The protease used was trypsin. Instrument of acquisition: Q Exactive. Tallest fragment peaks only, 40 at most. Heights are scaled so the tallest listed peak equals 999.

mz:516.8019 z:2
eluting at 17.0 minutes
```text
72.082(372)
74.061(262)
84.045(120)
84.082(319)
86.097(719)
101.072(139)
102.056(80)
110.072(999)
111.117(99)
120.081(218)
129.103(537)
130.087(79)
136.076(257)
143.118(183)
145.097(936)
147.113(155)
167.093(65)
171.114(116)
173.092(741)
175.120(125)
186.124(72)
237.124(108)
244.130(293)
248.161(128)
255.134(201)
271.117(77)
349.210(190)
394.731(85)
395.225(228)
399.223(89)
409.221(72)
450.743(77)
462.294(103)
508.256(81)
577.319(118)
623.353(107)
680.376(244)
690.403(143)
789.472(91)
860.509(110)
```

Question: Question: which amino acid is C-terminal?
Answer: K, lysine.

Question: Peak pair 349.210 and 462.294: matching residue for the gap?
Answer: The gap equals 113.084 and corresponds to leucine or isoleucine (L/I), which has a residue mass of 113.084.

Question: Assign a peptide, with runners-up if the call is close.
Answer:
- TAAVIDITTK (confidence 99%)

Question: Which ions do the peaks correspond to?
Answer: 72.082 is imm(V), 74.061 is a1, 84.082 is imm(K-17), 86.097 is imm(L/I), 129.103 is y1-18, 130.087 is y1-17, 143.118 is internal-AV-28, 145.097 is a2, 147.113 is y1, 171.114 is internal-AV, 173.092 is b2, 244.130 is b3, 248.161 is y2, 349.210 is y3, 399.223 is internal-AVID, 462.294 is y4, 577.319 is y5, 690.403 is y6, 789.472 is y7, 860.509 is y8

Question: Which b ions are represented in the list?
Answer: b2 and b3.

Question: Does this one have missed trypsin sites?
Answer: It has none.